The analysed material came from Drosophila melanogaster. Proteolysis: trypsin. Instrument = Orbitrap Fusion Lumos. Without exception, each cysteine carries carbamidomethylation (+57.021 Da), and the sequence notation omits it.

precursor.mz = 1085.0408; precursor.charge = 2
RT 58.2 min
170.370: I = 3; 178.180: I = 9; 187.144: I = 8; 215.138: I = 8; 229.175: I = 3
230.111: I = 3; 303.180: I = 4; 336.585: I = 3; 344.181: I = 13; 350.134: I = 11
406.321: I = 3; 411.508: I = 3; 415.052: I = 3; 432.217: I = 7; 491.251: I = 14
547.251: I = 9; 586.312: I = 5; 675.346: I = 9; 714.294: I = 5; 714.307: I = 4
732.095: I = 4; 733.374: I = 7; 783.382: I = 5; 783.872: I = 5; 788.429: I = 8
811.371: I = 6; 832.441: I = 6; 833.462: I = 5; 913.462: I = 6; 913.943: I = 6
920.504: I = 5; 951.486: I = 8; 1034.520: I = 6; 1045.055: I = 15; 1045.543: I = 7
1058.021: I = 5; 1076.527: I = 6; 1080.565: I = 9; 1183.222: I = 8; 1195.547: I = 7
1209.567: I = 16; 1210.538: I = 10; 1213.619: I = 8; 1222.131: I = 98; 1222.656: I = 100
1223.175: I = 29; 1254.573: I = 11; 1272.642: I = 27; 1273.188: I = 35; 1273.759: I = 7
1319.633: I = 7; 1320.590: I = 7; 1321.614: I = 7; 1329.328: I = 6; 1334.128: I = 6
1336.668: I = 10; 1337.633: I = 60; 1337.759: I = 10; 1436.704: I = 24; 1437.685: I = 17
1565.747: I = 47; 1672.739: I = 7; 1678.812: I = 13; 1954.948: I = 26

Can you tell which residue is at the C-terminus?
Residue: arginine (R).

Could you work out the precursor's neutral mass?
Neutral mass = 2 × (m/z − 1.00728) = 2168.067 Da.

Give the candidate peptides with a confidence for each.
TLEFIEVQEEYIKDEQR, 0.99

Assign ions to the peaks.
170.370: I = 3 none; 178.180: I = 9 none; 187.144: I = 8 a2; 215.138: I = 8 b2; 229.175: I = 3 none
230.111: I = 3 none; 303.180: I = 4 y2; 336.585: I = 3 none; 344.181: I = 13 b3; 350.134: I = 11 none
406.321: I = 3 none; 411.508: I = 3 none; 415.052: I = 3 none; 432.217: I = 7 y3; 491.251: I = 14 b4
547.251: I = 9 y4; 586.312: I = 5 b5-H2O; 675.346: I = 9 y5; 714.294: I = 5 none; 714.307: I = 4 none
732.095: I = 4 none; 733.374: I = 7 b6; 783.382: I = 5 y12(2+); 783.872: I = 5 none; 788.429: I = 8 y6
811.371: I = 6 none; 832.441: I = 6 b7; 833.462: I = 5 none; 913.462: I = 6 y14(2+); 913.943: I = 6 none
920.504: I = 5 none; 951.486: I = 8 y7; 1034.520: I = 6 y16(2+); 1045.055: I = 15 none; 1045.543: I = 7 none
1058.021: I = 5 none; 1076.527: I = 6 precursor-NH3(2+); 1080.565: I = 9 none; 1183.222: I = 8 none; 1195.547: I = 7 none
1209.567: I = 16 y9; 1210.538: I = 10 none; 1213.619: I = 8 none; 1222.131: I = 98 none; 1222.656: I = 100 none
1223.175: I = 29 none; 1254.573: I = 11 none; 1272.642: I = 27 none; 1273.188: I = 35 none; 1273.759: I = 7 none
1319.633: I = 7 y10-H2O; 1320.590: I = 7 y10-NH3; 1321.614: I = 7 none; 1329.328: I = 6 none; 1334.128: I = 6 none
1336.668: I = 10 none; 1337.633: I = 60 y10; 1337.759: I = 10 none; 1436.704: I = 24 y11; 1437.685: I = 17 none
1565.747: I = 47 y12; 1672.739: I = 7 none; 1678.812: I = 13 y13; 1954.948: I = 26 y15

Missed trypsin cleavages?
1 found, after K13.

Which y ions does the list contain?
y2, y3, y4, y5, y6, y7, y9, y10, y11, y12, y13, y14, y15 and y16.

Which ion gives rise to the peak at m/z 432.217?
m/z 432.217 corresponds to y3, i.e. the last 3 residues (EQR), charge 1+.

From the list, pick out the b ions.
b2, b3, b4, b6 and b7.